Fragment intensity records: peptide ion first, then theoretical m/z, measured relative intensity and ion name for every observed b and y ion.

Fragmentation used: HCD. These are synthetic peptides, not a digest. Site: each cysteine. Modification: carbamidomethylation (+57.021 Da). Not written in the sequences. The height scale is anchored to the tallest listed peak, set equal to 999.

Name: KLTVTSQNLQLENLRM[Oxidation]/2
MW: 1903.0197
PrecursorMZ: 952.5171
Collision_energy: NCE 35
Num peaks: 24
166.053 312 y1
242.186 905 b2
322.154 406 y2
343.234 999 b3
435.238 219 y3
442.302 749 b4
543.350 343 b5
549.281 562 y4
630.382 219 b6
678.324 624 y5
758.441 187 b7
791.408 749 y6
869.994 156 b15++
872.484 250 b8
888.470 94 y15++
919.467 624 y7
985.568 250 b9
1032.551 312 y8
1113.626 125 b10
1146.594 375 y9
1274.652 187 y10
1355.753 125 b12
1361.684 312 y11
1462.732 281 y12

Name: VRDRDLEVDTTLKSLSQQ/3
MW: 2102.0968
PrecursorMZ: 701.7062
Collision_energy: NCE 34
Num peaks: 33
147.076 470 y1
256.177 40 b2
275.135 110 y2
321.670 390 b5++
362.167 90 y3
371.204 120 b3
378.212 20 b6++
442.733 180 b7++
475.251 20 y4
492.267 60 b8++
527.305 40 b4
549.781 999 b9++
562.283 30 y5
600.304 130 b10++
610.330 80 y11++
642.332 230 b5
650.828 450 b11++
690.378 120 y6
707.370 769 b12++
755.416 10 b6
771.418 490 b13++
803.462 20 y7
814.934 160 b14++
871.476 130 b15++
884.458 40 b7
904.510 20 y8
914.992 120 b16++
979.021 70 b17++
983.527 20 b8
1005.557 30 y9
1098.554 70 b9
1120.584 20 y10
1413.733 20 b12

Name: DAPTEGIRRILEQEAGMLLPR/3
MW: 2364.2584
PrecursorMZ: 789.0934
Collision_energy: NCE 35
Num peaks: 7
175.119 999 y1
272.172 999 y2
676.370 500 b12++
686.402 500 y6
757.439 999 y7
991.012 500 b18++
1047.554 500 b19++

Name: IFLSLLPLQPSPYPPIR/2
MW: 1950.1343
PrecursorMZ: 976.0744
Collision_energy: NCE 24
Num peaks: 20
175.119 10 y1
261.160 130 b2
374.244 80 b3
461.276 160 b4
482.309 120 y4
574.360 390 b5
632.856 100 y11++
687.444 180 b6
689.398 70 y12++
742.425 30 y6
784.497 10 b7
845.998 10 y15++
926.509 320 y8
1025.639 30 b9
1054.568 50 y9
1167.652 20 y10
1264.705 999 y11
1377.789 140 y12
1490.873 30 y13
1577.905 30 y14

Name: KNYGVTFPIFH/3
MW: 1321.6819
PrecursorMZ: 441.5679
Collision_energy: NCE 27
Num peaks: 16
136.074 20 imm. Y
156.077 440 y1
243.145 30 b2
257.145 969 y4++
303.145 579 y2
330.679 110 y5++
332.177 80 b6++
406.208 30 b3
416.229 130 y3
463.230 150 b4
513.282 999 y4
562.298 260 b5
660.350 100 y5
663.346 320 b6
761.398 30 y6
810.414 50 b7

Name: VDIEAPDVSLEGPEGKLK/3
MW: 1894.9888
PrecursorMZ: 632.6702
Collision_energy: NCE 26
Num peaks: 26
147.113 20 y1
215.103 320 b2
260.197 20 y2
328.187 110 b3
364.719 30 y7++
445.313 30 y4
457.229 80 b4
528.266 60 b5
529.298 20 y10++
578.832 60 y11++
636.346 20 y12++
671.409 50 y6
684.872 999 y13++
720.391 899 y14++
728.430 190 y7
740.346 20 b7
784.912 759 y15++
841.454 649 y16++
857.473 100 y8
898.967 440 y17++
926.447 20 b9
970.557 40 y9
1057.589 110 y10
1156.657 30 y11
1271.684 20 y12
1368.737 50 y13

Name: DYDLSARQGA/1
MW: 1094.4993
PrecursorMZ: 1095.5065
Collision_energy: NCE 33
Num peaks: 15
275.135 60 y3
279.098 80 b2
394.124 360 b3
431.236 50 y4
502.273 50 y5
507.209 70 b4
589.305 60 y6
594.241 70 b5
665.278 20 b6
702.389 999 y7
817.416 50 y8
821.379 150 b7
949.437 30 b8
980.480 589 y9
1006.459 20 b9

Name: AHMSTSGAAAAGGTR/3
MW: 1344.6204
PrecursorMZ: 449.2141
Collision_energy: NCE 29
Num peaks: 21
175.119 100 y1
209.103 120 b2
231.127 50 y5++
266.646 10 y6++
333.188 120 y3
336.642 30 b7++
340.144 130 b3
372.161 150 b8++
390.210 999 y4
407.679 140 b9++
427.176 40 b4
461.247 979 y5
528.224 30 b5
532.284 579 y6
603.321 230 y7
615.255 30 b6
672.277 310 b7
731.379 10 y9
743.314 629 b8
814.351 370 b9
885.388 80 b10

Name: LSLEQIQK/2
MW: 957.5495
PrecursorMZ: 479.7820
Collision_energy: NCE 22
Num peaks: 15
147.113 160 y1
201.123 579 b2
275.171 80 y2
314.207 20 b3
379.724 340 y6++
388.255 60 y3
423.240 80 y7++
443.250 60 b4
516.314 160 y4
571.309 50 b5
645.357 440 y5
684.393 60 b6
758.441 999 y6
812.451 80 b7
845.473 759 y7